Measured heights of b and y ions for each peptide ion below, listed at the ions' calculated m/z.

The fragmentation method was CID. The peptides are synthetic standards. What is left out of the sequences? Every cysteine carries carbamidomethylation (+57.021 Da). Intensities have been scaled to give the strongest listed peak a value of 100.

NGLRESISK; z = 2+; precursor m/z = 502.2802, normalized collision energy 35
147.113 (I=5.8) y1+, 172.072 (I=3.8) b2+, 234.145 (I=42.3) y2+, 285.156 (I=5.8) b3+, 347.229 (I=5.8) y3+, 416.748 (I=7.7) y7++,
429.227 (I=5.8) b8++, 434.261 (I=25.0) y4+, 441.257 (I=9.6) b4+, 445.259 (I=26.9) y8++, 563.304 (I=7.7) y5+, 570.299 (I=23.1) b5+,
657.331 (I=17.3) b6+, 719.405 (I=11.5) y6+, 770.416 (I=100.0) b7+, 832.489 (I=3.8) y7+, 857.448 (I=63.5) b8+

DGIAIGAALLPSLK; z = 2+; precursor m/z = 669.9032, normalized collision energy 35
286.140 (I=6.0) b3+, 347.229 (I=1.0) y3+, 357.177 (I=12.0) b4+, 444.282 (I=100.0) y4+, 470.261 (I=13.0) b5+, 527.282 (I=6.0) b6+,
557.366 (I=35.0) y5+, 598.320 (I=8.0) b7+, 741.487 (I=14.0) y7+, 782.441 (I=34.0) b9+, 812.524 (I=7.0) y8+, 869.545 (I=54.0) y9+,
895.525 (I=81.0) b10+, 982.630 (I=11.0) y10+, 992.578 (I=1.0) b11+, 1053.667 (I=10.0) y11+, 1192.694 (I=2.0) b13+

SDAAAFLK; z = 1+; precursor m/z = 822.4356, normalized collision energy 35
260.197 (I=5.0) y2+, 274.103 (I=3.0) b3+, 345.140 (I=4.0) b4+, 407.265 (I=26.0) y3+, 416.178 (I=15.0) b5+, 478.302 (I=16.0) y4+,
549.340 (I=10.0) y5+, 563.246 (I=34.0) b6+, 620.377 (I=100.0) y6+, 676.330 (I=24.0) b7+, 735.404 (I=2.0) y7+

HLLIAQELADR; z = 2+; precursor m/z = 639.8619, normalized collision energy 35
251.150 (I=40.0) b2+, 290.146 (I=2.0) y2+, 361.183 (I=4.0) y3+, 364.234 (I=14.0) b3+, 474.267 (I=6.0) y4+, 477.318 (I=17.0) b4+,
548.355 (I=7.0) b5+, 571.332 (I=1.0) y10++, 603.310 (I=5.0) y5+, 676.414 (I=4.0) b6+, 731.368 (I=13.0) y6+, 802.405 (I=46.0) y7+,
805.457 (I=5.0) b7+, 915.489 (I=49.0) y8+, 918.541 (I=5.0) b8+, 989.578 (I=3.0) b9+, 1028.573 (I=100.0) y9+, 1104.605 (I=6.0) b10+,
1141.658 (I=12.0) y10+